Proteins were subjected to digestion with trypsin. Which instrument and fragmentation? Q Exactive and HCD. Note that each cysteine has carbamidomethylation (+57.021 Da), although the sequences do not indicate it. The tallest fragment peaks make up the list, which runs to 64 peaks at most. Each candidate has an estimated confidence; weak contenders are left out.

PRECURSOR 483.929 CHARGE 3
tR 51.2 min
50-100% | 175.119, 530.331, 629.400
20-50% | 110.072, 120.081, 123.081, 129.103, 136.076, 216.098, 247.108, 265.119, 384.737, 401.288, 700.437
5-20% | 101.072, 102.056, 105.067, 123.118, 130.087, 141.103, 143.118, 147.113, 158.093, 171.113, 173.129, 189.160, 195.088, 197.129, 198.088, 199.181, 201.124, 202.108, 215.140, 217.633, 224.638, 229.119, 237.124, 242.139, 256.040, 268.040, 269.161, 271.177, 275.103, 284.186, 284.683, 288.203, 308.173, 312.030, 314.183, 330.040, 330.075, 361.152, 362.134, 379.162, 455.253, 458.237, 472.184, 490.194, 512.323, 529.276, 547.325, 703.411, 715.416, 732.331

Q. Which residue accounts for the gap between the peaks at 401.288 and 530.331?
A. The residue matching the gap of 129.043 is glutamate (E), residue mass 129.043.

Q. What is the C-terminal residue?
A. Arginine (R).

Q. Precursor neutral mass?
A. The expression (m/z − 1.00728) × 3 evaluates to 1448.765 Da.

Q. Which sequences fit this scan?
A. EYSQK(gg)AVEILR
Estimated probability: 0.99

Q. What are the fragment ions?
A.
Q immonium: 101.072
a(1): 102.056
Y immonium: 136.076
internal AV-CO: 143.118
y(1)-NH3: 158.093
internal AV: 171.113
y(1): 175.119
internal SQ-H2O: 198.088
internal VE-CO: 201.124
internal SQ: 216.098
internal VE: 229.119
a(2): 265.119
y(2)-NH3: 271.177
b(2)-H2O: 275.103
y(2): 288.203
internal K(gg)A: 314.183
internal YSQ-H2O: 361.152
b(3)-H2O: 362.134
internal YSQ: 379.162
y(3): 401.288
internal SQK(gg): 458.237
b(4)-H2O: 490.194
y(4)-H2O: 512.323
internal SQK(gg)A: 529.276
y(4): 530.331
y(5): 629.400
y(6): 700.437
b(5)-H2O: 732.331

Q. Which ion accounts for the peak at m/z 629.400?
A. The peak at m/z 629.400 is the ion y(5), which here means the last 5 residues (VEILR), charge 1+.

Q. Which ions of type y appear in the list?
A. y1, y2, y3, y4, y5 and y6.